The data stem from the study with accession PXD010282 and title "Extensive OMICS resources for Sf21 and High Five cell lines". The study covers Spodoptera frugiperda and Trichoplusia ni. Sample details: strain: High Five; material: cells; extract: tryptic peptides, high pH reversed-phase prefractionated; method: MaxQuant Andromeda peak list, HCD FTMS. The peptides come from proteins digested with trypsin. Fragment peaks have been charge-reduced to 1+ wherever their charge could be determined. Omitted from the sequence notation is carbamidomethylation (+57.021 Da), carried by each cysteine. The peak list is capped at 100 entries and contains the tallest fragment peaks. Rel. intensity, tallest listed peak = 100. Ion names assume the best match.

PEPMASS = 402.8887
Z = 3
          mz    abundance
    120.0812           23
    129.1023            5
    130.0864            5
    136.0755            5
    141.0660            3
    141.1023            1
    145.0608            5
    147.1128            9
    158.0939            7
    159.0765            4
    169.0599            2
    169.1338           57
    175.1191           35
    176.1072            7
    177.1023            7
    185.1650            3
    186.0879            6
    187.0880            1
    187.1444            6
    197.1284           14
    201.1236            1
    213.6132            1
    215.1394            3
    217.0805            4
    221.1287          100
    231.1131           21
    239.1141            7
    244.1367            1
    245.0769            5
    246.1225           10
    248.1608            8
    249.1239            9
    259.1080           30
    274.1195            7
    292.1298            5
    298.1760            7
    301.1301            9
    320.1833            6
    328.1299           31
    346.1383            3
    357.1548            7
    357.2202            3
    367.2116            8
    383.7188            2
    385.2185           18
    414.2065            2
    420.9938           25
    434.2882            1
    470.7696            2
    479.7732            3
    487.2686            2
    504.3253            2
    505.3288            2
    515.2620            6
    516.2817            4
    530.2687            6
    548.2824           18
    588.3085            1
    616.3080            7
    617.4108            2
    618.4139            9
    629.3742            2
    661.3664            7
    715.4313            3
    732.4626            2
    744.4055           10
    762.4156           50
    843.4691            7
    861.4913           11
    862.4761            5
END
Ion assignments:
m/z 147.1128: y1
m/z 248.1608: y2
m/z 385.2185: y3
m/z 548.2824: y4
m/z 661.3664: y5
m/z 762.4156: y6
m/z 861.4913: y7
m/z 479.7732: y8(2+)
m/z 320.1833: y8(3+)
m/z 249.1239: b2
m/z 129.1023: y1-18
m/z 130.0864: y1-17
m/z 367.2116: y3-18
m/z 530.2687: y4-18
m/z 744.4055: y6-18
m/z 843.4691: y7-18
m/z 470.7696: y8-18(2+)
m/z 231.1131: b2-18
m/z 221.1287: a2
m/z 169.1338: internal-PV-28
m/z 187.1444: internal-TI-28
m/z 197.1284: internal-PV
m/z 201.1236: internal-VT
m/z 215.1394: internal-TI
m/z 239.1141: internal-HT
m/z 298.1760: internal-PVT
m/z 301.1301: internal-YH
m/z 515.2620: internal-TIYH
m/z 120.0812: Imm-F
m/z 136.0755: Imm-Y
Call: TFPVTIYHTK
Estimated confidence: 99%
Mods: none; Elemental formula: C58H87N13O15; Precursor error: -0.2 ppm; Protein's organism: Trichoplusia ni; Measured neutral mass: 1205.644 Da; Order not shown by the fragments: T1-F2